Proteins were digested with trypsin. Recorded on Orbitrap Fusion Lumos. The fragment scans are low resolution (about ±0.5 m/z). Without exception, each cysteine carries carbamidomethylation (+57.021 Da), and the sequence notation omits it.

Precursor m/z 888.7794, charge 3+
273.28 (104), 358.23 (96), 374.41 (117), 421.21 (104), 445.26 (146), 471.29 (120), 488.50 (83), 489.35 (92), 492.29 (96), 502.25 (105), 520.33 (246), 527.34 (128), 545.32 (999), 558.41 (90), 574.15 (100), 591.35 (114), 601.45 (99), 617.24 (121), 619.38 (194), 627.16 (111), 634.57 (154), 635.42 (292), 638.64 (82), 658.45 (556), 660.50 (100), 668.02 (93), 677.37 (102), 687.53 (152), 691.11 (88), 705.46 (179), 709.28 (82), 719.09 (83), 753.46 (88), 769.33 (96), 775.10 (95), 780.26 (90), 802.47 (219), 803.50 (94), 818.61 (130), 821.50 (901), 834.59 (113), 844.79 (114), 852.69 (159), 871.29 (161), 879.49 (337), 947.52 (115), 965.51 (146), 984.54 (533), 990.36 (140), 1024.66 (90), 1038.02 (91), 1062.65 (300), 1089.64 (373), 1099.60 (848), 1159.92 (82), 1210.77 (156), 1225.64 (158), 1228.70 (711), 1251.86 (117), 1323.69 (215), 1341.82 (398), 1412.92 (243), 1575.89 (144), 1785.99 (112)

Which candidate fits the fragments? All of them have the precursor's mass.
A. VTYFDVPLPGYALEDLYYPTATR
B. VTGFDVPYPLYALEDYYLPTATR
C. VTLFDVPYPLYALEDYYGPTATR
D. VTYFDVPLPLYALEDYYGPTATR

It is B, VTGFDVPYPLYALEDYYLPTATR. Matched ions (b and y): 12 for A, 18 for B, 2 for C and 2 for D.

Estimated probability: 99%
Explained peaks:
273.28,y5++
492.29,a5
502.25,b5-H2O
520.33,b5
527.34,y5-H2O
545.32,y5
591.35,a6
601.45,b6-H2O
619.38,b6
627.16,b11++
658.45,y6
719.09,b13++
821.50,y7
879.49,b8
984.54,y8
1089.64,b10
1099.60,y9
1159.92,b20++
1228.70,y10
1323.69,b12
1341.82,y11
1575.89,y13
1785.99,y15